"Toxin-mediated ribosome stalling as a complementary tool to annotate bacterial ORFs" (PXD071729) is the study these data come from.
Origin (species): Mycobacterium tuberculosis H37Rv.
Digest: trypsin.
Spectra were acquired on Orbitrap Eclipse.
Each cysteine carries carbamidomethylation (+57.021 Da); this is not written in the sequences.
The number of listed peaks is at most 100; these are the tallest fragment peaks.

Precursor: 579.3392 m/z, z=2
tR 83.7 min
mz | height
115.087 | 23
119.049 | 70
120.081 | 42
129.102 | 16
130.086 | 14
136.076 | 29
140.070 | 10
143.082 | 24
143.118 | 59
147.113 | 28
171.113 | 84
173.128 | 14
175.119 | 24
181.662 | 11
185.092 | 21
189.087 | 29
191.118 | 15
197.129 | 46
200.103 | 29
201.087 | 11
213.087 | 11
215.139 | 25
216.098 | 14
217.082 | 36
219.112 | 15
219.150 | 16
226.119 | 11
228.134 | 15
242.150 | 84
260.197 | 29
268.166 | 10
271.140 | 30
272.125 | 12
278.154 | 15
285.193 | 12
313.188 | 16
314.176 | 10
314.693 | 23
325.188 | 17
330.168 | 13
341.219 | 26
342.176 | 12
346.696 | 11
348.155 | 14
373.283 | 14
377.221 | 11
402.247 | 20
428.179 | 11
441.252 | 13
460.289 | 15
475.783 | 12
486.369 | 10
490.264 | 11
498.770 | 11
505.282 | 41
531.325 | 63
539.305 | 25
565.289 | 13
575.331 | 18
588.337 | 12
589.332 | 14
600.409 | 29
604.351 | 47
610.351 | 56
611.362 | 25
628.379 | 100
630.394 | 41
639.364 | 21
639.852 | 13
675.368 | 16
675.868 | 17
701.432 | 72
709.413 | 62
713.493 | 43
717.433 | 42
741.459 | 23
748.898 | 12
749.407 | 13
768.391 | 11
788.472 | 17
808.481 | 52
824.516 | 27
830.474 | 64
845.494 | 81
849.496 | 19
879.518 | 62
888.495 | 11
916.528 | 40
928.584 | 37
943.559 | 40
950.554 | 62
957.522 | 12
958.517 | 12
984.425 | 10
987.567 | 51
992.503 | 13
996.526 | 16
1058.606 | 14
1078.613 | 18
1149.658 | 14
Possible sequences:
1. VAAAGAIVGAVMK - 99%
Mods: none; Elemental formula: C51H92N14O14S; Theoretical neutral mass: 1156.6638 Da; Taxon: Mycobacterium tuberculosis; Measured neutral mass: 1156.664 Da; Stretches of unproven order: G9-A10
Matched peaks: {"147.113": "y1 +K", "278.154": "y2 +M", "377.221": "y3 +V", "505.282": "y5 +GA", "604.351": "y6 +V", "717.433": "y7 +I", "788.472": "y8 +A", "845.494": "y9 +G", "916.528": "y10 +A", "987.567": "y11 +A", "1058.606": "y12 +A", "171.113": "b2 +VA", "242.150": "b3 +A", "313.188": "b4 +A", "129.102": "y1-H2O", "130.086": "y1-NH3", "143.118": "a2", "285.193": "a4", "200.103": "AAG internal", "228.134": "VGA internal", "271.140": "AAAG internal", "341.219": "GAIV internal"}
Another precursor seems to contribute: AAVFAEAQAAVVAHGVAR (3+), giving b2 143.082, y1 175.119, y4 402.247, y5 539.305, y7 709.413, y8 808.481, y9 879.518, y10 950.554, y11 1078.613, y12 1149.658